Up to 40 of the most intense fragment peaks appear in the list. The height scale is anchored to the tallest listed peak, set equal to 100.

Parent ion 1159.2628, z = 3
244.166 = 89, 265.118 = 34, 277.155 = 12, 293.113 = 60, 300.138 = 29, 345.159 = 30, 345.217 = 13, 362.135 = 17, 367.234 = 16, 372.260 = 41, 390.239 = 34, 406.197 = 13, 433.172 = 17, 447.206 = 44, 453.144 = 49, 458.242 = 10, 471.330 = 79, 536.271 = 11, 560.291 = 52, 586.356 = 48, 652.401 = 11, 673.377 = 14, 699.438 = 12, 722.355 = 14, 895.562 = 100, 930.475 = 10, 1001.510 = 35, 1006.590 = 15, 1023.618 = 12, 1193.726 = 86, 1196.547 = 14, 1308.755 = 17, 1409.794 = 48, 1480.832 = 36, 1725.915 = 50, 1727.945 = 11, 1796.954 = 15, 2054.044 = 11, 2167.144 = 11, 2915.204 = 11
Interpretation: unidentified

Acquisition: The enzyme used for digestion was trypsin. Recorded on Q Exactive.